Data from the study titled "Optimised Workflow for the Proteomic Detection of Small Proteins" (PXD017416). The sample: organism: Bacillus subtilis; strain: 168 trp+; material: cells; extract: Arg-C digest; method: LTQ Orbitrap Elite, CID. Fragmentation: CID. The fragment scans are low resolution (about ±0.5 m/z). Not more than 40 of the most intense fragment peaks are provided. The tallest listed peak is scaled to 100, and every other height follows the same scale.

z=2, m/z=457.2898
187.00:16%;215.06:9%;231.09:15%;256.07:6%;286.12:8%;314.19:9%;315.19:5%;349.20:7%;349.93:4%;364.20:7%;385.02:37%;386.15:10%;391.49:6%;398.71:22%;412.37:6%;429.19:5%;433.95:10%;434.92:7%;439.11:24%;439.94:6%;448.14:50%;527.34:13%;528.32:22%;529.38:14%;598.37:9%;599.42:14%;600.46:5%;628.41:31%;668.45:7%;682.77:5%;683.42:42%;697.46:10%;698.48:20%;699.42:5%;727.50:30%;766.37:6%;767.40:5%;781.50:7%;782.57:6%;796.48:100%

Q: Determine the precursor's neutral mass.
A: Take the m/z, subtract 1.00728, multiply what remains by 2, and you get 912.565 Da.

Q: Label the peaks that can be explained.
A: 231.09 [y_2] | 529.38 [y_5] | 628.41 [y_6] | 727.50 [y_7] | 364.20 [y_7++] | 187.00 [b_2] | 286.12 [b_3] | 385.02 [b_4] | 683.42 [b_7] | 796.48 [b_8] | 398.71 [b_8++] | 448.14 [precursor-H2O++] | 386.15 [b_4 isotope]

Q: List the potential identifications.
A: GEVVKAVIV
Certainty: 99%
Alternatives: none close

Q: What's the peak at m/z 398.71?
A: That peak, m/z 398.71, is b_8++: the first 8 residues (GEVVKAVI), charge 2+.

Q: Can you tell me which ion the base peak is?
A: You are looking at b_8 at m/z 796.48, which corresponds to the first 8 residues (GEVVKAVI), charge 1+.

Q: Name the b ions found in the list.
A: b2, b3, b4, b7 and b8.